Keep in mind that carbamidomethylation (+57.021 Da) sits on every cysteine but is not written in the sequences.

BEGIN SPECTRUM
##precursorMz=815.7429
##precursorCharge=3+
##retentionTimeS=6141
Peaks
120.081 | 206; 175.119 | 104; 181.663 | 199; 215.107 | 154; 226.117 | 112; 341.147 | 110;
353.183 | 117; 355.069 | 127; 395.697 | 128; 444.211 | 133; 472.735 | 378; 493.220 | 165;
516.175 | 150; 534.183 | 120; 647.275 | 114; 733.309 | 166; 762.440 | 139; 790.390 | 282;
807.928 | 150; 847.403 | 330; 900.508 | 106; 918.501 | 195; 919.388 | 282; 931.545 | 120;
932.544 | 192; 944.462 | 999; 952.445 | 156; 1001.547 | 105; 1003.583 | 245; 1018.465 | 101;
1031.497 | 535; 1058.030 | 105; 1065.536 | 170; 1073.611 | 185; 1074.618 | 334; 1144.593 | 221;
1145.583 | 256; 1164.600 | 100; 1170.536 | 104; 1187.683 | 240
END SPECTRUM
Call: ESDMALVGGTNLLLSPGPSIACSR
Estimated confidence: probable
Mods: only the fixed ones
Intensity explained: 45%
Bond coverage: 9 of 23
Protein match: Phenolphthiocerol/phthiocerol polyketide synthase subunit C (ppsC, P96202)
Position in protein: 228-251
Species: Mycobacterium tuberculosis
Residues the ladder does not order: E1-A5, V7-L13, P18-I20, A21-S23
Fragment annotation:
175.119,y1
395.697,y7++
472.735,y9++
493.220,y4
516.175,b5-H2O
534.183,b5
647.275,b6
790.390,y7
847.403,y8
944.462,y9
1031.497,y10
1144.593,y11
1170.536,b12-H2O

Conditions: The specimen is from Mycobacterium tuberculosis H37Rv. Protease: trypsin. The spectra were recorded on Orbitrap Eclipse.